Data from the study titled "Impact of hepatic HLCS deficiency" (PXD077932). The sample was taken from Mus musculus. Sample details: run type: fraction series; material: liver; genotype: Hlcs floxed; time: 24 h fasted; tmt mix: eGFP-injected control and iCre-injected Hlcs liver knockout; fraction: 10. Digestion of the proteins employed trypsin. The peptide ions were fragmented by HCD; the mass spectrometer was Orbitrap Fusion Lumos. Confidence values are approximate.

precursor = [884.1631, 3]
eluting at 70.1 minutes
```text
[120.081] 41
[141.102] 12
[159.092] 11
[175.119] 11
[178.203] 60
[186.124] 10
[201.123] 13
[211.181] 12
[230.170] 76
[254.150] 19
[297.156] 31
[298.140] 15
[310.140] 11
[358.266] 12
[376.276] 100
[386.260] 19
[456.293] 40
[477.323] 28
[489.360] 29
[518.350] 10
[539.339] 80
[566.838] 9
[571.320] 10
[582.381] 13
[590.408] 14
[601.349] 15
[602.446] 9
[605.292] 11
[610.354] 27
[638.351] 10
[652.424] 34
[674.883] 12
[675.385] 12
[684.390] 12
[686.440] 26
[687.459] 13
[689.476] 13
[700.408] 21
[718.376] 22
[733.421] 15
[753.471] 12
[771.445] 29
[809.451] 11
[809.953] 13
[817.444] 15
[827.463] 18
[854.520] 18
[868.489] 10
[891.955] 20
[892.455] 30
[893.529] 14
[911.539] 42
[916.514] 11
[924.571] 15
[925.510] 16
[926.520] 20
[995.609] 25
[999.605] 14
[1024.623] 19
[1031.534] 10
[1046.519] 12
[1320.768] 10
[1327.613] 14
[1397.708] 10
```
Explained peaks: 376.276: y1 +K(tmt) | 539.339: y2 +Y | 652.424: y3 +I | 753.471: y4 +T | 854.520: y5 +T | 911.539: y6 +G | 1024.623: y7 +L | 1320.768: y10 +PAQ | 201.123: b2 +IS | 827.463: b9 | 358.266: y1-H2O | 893.529: y6-H2O | 254.150: b3-H2O | 809.451: b9-H2O | 297.156: PAQ internal | 230.170: intact tag
Match: ISALQSAGVVVSMSPAQLGTTIYK(tmt) [90%]
Elemental formula: C115[13C]4H201N28[15N]O36S
Theoretical neutral mass: 2649.4614 Da
Precursor mass error: +2.3 ppm
Intensity explained: 38%
Bond coverage: 10 of 23
Protein match: Succinate--CoA ligase [ADP/GDP-forming] subunit alpha, mitochondrial (Suclg1, Q9WUM5)
Precursor neutral mass: 2649.467 Da